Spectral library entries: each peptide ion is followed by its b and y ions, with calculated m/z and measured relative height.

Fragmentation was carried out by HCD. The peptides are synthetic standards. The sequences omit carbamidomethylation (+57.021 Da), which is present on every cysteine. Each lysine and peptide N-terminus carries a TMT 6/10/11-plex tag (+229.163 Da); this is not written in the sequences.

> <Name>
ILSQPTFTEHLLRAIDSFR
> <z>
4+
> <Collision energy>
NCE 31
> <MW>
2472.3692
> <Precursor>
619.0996
mz | abundance | label
901.981 | 100 | y15^2+
802.931 | 86 | y13^2+
671.429 | 78 | b4
729.397 | 62 | y12^2+
601.656 | 49 | y15^3+
853.455 | 45 | y14^2+
543.370 | 39 | b3
456.338 | 33 | b2
409.219 | 27 | y3
614.352 | 26 | y10^2+
678.873 | 20 | y11^2+
343.254 | 15 | b1
535.623 | 10 | y13^3+
545.822 | 7 | y9^2+
869.529 | 7 | b6
175.119 | 6 | y1
708.367 | 5 | y6
409.903 | 4 | y10^3+
486.600 | 4 | y12^3+
489.280 | 4 | y8^2+
524.246 | 3 | y4
432.738 | 2 | y7^2+
689.060 | 2 | b16^3+
1246.688 | 2 | b9
569.306 | 1 | y14^3+
692.377 | 1 | b10^2+

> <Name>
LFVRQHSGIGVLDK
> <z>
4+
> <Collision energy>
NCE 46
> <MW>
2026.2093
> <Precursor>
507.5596
mz | abundance | label
376.276 | 100 | y1
491.303 | 88 | y2
577.840 | 58 | y9^2+
662.888 | 36 | b10^2+
604.387 | 34 | y3
505.809 | 16 | b6^2+
634.377 | 14 | b9^2+
549.325 | 13 | b7^2+
343.254 | 11 | b1
490.323 | 10 | b2
373.250 | 9 | b4^2+
385.563 | 9 | y9^3+
437.279 | 8 | b5^2+
366.552 | 7 | b7^3+
589.391 | 5 | b3
337.541 | 4 | b6^3+
703.455 | 3 | y4
745.492 | 3 | b4
760.477 | 2 | y5
712.422 | 1 | b11^2+
873.561 | 1 | y6
1154.673 | 1 | y9

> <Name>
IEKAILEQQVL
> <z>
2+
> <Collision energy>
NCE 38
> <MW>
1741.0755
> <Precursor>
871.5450
mz | abundance | label
756.464 | 100 | b9^2+
692.434 | 96 | b8^2+
628.405 | 77 | b7^2+
507.342 | 49 | b5^2+
563.884 | 44 | b6^2+
805.998 | 18 | b10^2+
900.592 | 14 | b4
1013.676 | 14 | b5
1255.803 | 12 | b7
1126.760 | 11 | b6
343.254 | 10 | b1
472.297 | 8 | b2
829.555 | 8 | b3
1383.861 | 7 | b8
132.102 | 6 | y1
231.170 | 5 | y2
359.229 | 1 | y3
1399.836 | 1 | y10
1511.920 | 1 | b9